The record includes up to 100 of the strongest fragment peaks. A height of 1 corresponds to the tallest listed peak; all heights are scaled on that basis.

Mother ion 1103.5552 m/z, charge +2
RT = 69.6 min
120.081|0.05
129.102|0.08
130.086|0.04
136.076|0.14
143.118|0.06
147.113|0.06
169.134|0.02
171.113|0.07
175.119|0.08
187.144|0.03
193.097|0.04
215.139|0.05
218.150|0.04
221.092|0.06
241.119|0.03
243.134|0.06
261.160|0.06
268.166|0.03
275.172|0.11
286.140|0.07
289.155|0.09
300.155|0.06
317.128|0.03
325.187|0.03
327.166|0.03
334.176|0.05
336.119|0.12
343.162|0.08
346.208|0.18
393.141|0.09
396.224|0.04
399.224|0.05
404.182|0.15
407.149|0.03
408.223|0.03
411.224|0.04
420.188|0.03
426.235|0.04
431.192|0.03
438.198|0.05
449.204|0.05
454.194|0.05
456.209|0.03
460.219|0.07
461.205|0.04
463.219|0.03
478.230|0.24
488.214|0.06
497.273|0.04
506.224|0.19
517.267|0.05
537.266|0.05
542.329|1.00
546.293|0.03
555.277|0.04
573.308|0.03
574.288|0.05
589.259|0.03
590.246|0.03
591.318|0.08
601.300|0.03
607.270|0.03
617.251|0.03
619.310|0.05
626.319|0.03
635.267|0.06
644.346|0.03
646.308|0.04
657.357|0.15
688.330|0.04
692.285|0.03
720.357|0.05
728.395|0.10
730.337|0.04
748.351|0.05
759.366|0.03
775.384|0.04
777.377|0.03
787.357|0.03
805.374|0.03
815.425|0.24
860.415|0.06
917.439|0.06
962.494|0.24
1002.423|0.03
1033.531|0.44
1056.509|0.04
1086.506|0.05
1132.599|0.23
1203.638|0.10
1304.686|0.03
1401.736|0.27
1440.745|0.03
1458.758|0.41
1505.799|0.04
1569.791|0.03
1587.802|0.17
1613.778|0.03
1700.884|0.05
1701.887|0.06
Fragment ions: 147.113 [y1 +K]; 218.150 [y2 +A]; 275.172 [y3 +G]; 346.208 [y4 +A]; 542.329 [y6 +PV]; 657.357 [y7 +D]; 728.395 [y8 +A]; 815.425 [y9 +S]; 962.494 [y10 +F]; 1033.531 [y11 +A]; 517.267 [y11²⁺]; 1132.599 [y12 +V]; 1203.638 [y13 +A]; 1304.686 [y14 +T]; 1401.736 [y15 +P]; 1458.758 [y16 +G]; 1587.802 [y17 +E]; 1700.884 [y18 +L]; 171.113 [b2 +GL]; 286.140 [b3 +D]; 343.162 [b4 +G]; 506.224 [b5 +Y]; 619.310 [b6 +L]; 748.351 [b7 +E]; 805.374 [b8 +G]; 129.102 [y1-H2O]; 130.086 [y1-NH3]; 1440.745 [y16-H2O]; 1569.791 [y17-H2O]; 488.214 [b5-H2O]; 601.300 [b6-H2O]; 730.337 [b7-H2O]; 787.357 [b8-H2O]; 1056.509 [b11-H2O]; 143.118 [a2]; 478.230 [a5]; 591.318 [a6]; 720.357 [a7]; 777.377 [a8]; 193.097 [int. GY-CO]; 215.139 [int. LE-CO]; 221.092 [int. GY]; 243.134 [int. LE]; 268.166 [int. PVA]; 300.155 [int. LEG]; 325.187 [int. PVAG]; 327.166 [int. GPTA]; 334.176 [int. GYL]; 336.119 [int. DGY]; 396.224 [int. PVAGA]; 449.204 [int. LDGY]; 463.219 [int. GYLE]; 120.081 [imm(F)]; 136.076 [imm(Y)]; 1701.887 [y18 M+1]
Peptide matches:
* GLDGYLEGPTAVAFSADPVAGAK (very strong, 99%)
Calculated mass: 2205.0954 Da; Matched intensity: 76%; Backbone bonds with an ion: 20 of 22; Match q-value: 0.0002; Neutral mass: 2205.096 Da; Stretches of unproven order: G1-L2, P18-V19

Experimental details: Protease for the digest: trypsin. Acquisition details: instrument Orbitrap Exploris 480, fragmentation HCD.